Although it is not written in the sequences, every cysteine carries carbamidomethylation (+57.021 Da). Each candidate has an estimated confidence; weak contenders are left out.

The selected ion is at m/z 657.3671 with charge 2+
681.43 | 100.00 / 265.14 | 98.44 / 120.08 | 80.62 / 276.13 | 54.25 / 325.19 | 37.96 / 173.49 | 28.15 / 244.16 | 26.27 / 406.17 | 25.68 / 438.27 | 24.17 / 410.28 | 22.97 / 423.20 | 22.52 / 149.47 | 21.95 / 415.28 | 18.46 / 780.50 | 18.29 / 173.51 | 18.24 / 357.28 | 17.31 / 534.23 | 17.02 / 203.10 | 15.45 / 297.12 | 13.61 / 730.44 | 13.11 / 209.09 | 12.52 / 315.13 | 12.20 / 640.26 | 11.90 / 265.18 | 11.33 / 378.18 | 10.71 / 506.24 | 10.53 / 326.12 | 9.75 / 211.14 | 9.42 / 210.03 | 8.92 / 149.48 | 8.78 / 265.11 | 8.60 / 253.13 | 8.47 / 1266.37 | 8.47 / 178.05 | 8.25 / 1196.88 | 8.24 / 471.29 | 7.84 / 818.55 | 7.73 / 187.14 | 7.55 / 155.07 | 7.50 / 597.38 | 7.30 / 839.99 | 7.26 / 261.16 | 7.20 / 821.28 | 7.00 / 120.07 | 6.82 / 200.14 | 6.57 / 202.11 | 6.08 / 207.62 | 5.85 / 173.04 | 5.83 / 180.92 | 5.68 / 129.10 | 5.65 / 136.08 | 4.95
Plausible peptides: {"(-17.03)-QFFQVPLNIPK": "firm"}
Modified residues: cyclisation to pyroglutamate on the N-terminus | Elemental formula: C65H96N14O15 | Calculated mass: 1312.7180 Da | Error: +1.3 ppm | Protein match: Glutathione S-transferase kappa 1 (Gstk1, Q9DCM2) | Protein positions: 75-85 | Protein's organism: Mus musculus | Precursor neutral mass: 1312.720 Da
Fragment assignments:
120.08 Imm-F
129.10 y1-H2O
244.16 y2
325.19 internal-QVP
378.18 a3
406.17 b3
423.20 internal-FFQ
438.27 internal-QVPL
471.29 y4
506.24 a4
534.23 b4
681.43 y6
780.50 y7

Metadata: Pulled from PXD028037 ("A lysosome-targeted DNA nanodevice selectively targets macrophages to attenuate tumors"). Source organism: Mus musculus. The study asks why tumor-associated macrophages cross-present antigens poorly, linking this to hyperactive lysosomal cysteine protease activity, and tests a lysosome-targeted DNA nanodevice (E64-DNA) that inhibits these proteases in mouse tumor models. Proteomics compared whole-cell lysates of M1 and M2 bone marrow-derived macrophages and sorted M1-like and M2-like tumor-associated macrophages. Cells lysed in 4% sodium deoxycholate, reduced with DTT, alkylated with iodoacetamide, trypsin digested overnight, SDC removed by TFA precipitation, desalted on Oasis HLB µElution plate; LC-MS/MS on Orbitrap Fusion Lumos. Digestion protease: trypsin. For these measurements the instrument was Orbitrap Fusion Lumos and fragmentation was done by HCD.